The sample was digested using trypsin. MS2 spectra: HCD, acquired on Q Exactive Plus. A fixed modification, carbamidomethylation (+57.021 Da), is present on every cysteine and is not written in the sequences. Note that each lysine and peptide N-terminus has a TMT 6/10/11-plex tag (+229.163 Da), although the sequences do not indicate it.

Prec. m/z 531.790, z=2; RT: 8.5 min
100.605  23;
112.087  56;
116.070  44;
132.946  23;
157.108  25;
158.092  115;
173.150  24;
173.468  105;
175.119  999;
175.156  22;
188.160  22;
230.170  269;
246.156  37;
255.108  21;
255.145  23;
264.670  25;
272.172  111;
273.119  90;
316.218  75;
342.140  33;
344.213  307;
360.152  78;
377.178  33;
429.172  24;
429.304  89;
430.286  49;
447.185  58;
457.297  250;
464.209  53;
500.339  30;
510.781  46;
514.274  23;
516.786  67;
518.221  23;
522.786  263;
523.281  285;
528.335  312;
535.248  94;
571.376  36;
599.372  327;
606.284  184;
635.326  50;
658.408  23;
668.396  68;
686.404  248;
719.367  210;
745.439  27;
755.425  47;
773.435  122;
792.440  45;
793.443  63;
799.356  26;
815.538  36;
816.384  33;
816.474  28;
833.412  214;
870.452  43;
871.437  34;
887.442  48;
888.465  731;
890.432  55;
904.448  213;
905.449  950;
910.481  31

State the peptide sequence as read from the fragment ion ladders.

Since the precursor at m/z 531.790 has charge 2+, its neutral mass is 1061.565 Da.

y ladder from the C-terminus, baseline water + proton = 19.018:
y1 175.119: +156.101 = R
y3 377.178: +202.059 = a gap consistent with A + M, or D + S
y4 464.209: +87.031 = S
y5 535.248: +71.039 = A
y6 606.284: +71.036 = A
y7 719.367: +113.083 = L/I
Last y -> MH+ (whole peptide): 343.21 = N with the terminal +229.16

Reading the b ions from the N-terminus, with a proton (1.007) as the start:
b1 344.213: +343.206 = N with the terminal +229.16
b2 457.297: +113.084 = L/I
b3 528.335: +71.038 = A
b4 599.372: +71.037 = A
b5 686.404: +87.032 = S
b6 773.435: +87.031 = S
b7 888.465: +115.030 = D
From the final b ion to the whole peptide (MH+ minus water): 156.10 = R

With a calculated mass of 1061.567 Da, NLAASSDR is the matched peptide. Telling L from I takes more than these masses.

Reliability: very strong, 99%
Labelled peaks:
112.087: immonium R-NH3
157.108: y1-H2O
158.092: y1-NH3
175.119: y1
230.170: tag ion
273.119: y2-NH3
316.218: a1
344.213: b1
360.152: y3-NH3
377.178: y3
429.304: a2
447.185: y4-NH3
457.297: b2
464.209: y4
500.339: a3
518.221: y5-NH3
522.786: parent-H2O++
523.281: parent-NH3++
528.335: b3
535.248: y5
571.376: a4
599.372: b4
606.284: y6
658.408: a5
668.396: b5-H2O
686.404: b5
719.367: y7
745.439: a6
755.425: b6-H2O
773.435: b6
870.452: b7-H2O
871.437: b7-NH3
888.465: b7